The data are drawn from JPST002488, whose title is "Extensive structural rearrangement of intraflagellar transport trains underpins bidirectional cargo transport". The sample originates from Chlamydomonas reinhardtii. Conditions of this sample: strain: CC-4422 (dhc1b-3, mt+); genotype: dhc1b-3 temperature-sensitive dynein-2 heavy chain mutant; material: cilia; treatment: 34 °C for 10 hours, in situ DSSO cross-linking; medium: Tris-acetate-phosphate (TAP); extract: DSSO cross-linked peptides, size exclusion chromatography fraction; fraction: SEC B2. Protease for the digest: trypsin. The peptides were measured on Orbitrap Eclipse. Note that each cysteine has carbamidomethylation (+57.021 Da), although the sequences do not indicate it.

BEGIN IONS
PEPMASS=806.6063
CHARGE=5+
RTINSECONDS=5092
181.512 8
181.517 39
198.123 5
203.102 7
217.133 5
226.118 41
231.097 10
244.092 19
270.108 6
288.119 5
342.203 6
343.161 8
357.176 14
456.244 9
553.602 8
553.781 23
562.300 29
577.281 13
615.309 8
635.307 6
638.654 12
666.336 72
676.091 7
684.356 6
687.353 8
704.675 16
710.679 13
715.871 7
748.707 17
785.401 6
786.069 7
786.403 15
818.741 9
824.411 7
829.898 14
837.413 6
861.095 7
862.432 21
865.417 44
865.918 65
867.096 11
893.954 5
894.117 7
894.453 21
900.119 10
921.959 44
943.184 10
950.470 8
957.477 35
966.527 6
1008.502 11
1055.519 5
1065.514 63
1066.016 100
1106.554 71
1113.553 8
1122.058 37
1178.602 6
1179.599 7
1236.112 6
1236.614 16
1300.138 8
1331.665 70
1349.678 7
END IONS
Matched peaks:
ion	m/z
y5	635.307
y7	862.432
y9	1106.554
y9^2	553.781
y11	1331.665
y11^2	666.336
y12^2	715.871
y14^2	837.413
y15^2	893.954
b2	231.097
b3	288.119
b17^2	829.898
b17^3	553.602
b18^2	865.417
b18^3	577.281
b19^2	921.959
b20^2	957.477
b20^3	638.654
b22^2	1065.514
b22^3	710.679
b23^2	1122.058
b24^2	1178.602
b24^3	786.069
b25^2	1236.112
b25^3	824.411
b26^2	1300.138
b26^3	867.096
b27^2	1349.678
b27^3	900.119
b3-H2O	270.108
b23-NH3^2	1113.553
a2	203.102
int(PQ-CO)	198.123
int(PQ)	226.118
int(DQ)	244.092
int(DLL)	342.203
int(DQV)	343.161
int(LDQ)	357.176
int(LDQV)	456.244
b24^3+i	786.403
b18^2+i	865.918
b22^2+i	1066.016
b25^2+i	1236.614
First choice: TEGAAGGAGTRREDVVMAIATDLLDQVPQPFNLEEVMK
Conf.: good, 90%
Modifications: none
Molecular formula: C172H282N48O59S2
Intensity explained: 80%
Cleavages seen: 15 of 37
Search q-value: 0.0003
Protein match: Dynein-1-beta heavy chain, flagellar inner arm I1 complex (DHC10, Q9MBF8)
Location: 4226-4263
Measured neutral mass: 4027.995 Da
Order not shown by the fragments: T1-E2, A4-M17, T21-D22, P28-Q29, P30-F31, N32-L33, E34-K38